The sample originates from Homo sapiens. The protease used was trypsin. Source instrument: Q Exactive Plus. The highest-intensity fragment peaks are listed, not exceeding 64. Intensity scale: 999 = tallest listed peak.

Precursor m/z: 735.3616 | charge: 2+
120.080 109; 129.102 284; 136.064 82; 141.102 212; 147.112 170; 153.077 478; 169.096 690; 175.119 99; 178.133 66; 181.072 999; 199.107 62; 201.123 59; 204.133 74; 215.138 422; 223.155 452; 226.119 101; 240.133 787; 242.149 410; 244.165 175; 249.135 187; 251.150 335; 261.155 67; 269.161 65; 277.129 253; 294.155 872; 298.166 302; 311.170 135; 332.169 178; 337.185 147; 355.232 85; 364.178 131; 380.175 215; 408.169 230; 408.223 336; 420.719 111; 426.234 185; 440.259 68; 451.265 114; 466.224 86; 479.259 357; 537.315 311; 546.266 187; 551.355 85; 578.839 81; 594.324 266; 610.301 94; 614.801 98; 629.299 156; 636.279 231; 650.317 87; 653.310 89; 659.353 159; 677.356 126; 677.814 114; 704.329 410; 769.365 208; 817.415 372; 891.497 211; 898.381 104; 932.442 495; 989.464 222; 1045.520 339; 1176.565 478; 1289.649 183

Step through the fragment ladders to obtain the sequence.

Precursor (2+) at m/z 735.3616: neutral mass 1468.709 Da.

Stepping through the y ions from the C-terminus, beginning from water plus a proton (19.018):
y1 147.112: +128.094 = K
y2 261.155: +114.043 = N
y? 546.266: +285.111 = a gap, left open
y? 704.329: +158.063 = maybe A + S, or G + T; order not shown
y? 817.415: +113.086 = L/I
y? 932.442: +115.027 = D
y? 1045.520: +113.078 = L/I
y? 1176.565: +131.045 = M
y? 1289.649: +113.084 = L/I
Beyond the last y ion, up to the whole peptide (MH+): 180.07 = H with the terminal +43.01

Here is the b series, read from the N-terminus and starting from a proton (1.007):
b1 181.072: +180.065 = H with the terminal +43.01
b2 294.155: +113.083 = L/I
b? 653.310: +359.155 = a gap, left open

Combined: [Carbamyl]-HLMLDL[gap 158.063][gap 285.111]NK. These steps give only the mass of each gap. L stands for leucine or isoleucine, which have the same mass.

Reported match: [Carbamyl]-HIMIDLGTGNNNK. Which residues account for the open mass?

158.063 Da is GT, whose residues add up to 158.069.
285.111 Da is GNN, whose residues add up to 285.107.
Whole peptide: calculated 1468.709 Da, measured 1468.709.

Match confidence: highly likely, 85%
Peaks accounted for: 181.072 b1, 294.155 b2, 932.442 y9, 153.077 a1, 1176.565 y11, 704.329 y7, 817.415 y8, 1045.520 y10, 129.102 y1-H2O, 546.266 y5, 1289.649 y12, 147.112 y1, 629.299 y6-H2O, 653.310 b5, 261.155 y2